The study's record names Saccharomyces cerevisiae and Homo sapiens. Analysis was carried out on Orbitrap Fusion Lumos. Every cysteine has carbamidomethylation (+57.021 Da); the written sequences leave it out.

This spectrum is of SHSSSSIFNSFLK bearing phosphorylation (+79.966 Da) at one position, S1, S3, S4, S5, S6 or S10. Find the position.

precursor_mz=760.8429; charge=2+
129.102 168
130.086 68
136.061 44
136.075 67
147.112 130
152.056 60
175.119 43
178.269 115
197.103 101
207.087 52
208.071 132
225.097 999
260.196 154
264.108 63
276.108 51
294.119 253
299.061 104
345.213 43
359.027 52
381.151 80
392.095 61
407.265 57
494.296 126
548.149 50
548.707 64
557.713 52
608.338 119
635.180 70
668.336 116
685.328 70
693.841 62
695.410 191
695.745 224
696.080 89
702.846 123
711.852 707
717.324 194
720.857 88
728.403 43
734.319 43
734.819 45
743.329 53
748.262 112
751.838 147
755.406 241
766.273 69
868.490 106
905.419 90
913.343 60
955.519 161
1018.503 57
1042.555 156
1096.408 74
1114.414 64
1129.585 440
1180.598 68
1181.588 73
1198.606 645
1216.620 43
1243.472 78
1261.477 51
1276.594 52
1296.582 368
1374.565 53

So it is S3: SHS[+79.9663]SSSIFNSFLK. Take b(3) at 392.095 and y(10) at 1129.585: this evidence fits S3 and not S4. S3 fits b(2) at 225.097, y(12)²⁺ at 717.324 and y(11) at 1296.582; the alternative, S1, fails to. For b(3) at 392.095, y(9) at 1042.555 and y(10) at 1129.585, S3 gives a match and placement on S5 gives none.

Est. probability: 98%
Ion assignments:
* 129.102 = y(1)-H2O
* 130.086 = y(1)-NH3
* 147.112 = y(1)
* 197.103 = a(2)
* 207.087 = b(2)-H2O
* 225.097 = b(2)
* 260.196 = y(2)
* 294.119 = b(3)-H3PO4
* 381.151 = b(4)-H3PO4
* 392.095 = b(3)
* 407.265 = y(3)
* 494.296 = y(4)
* 548.149 = b(5)-H2O
* 548.707 = b(10)-H2O²⁺
* 557.713 = b(10)²⁺
* 608.338 = y(5)
* 635.180 = b(6)-H2O
* 668.336 = y(12)-H3PO4²⁺
* 711.852 = precursor-H3PO4²⁺
* 717.324 = y(12)²⁺
* 748.262 = b(7)-H2O
* 751.838 = precursor-H2O²⁺
* 755.406 = y(6)
* 766.273 = b(7)
* 868.490 = y(7)
* 913.343 = b(8)
* 955.519 = y(8)
* 1042.555 = y(9)
* 1096.408 = b(10)-H2O
* 1114.414 = b(10)
* 1129.585 = y(10)
* 1198.606 = y(11)-H3PO4
* 1243.472 = b(11)-H2O
* 1261.477 = b(11)
* 1276.594 = b(12)-H3PO4
* 1296.582 = y(11)
* 1374.565 = b(12)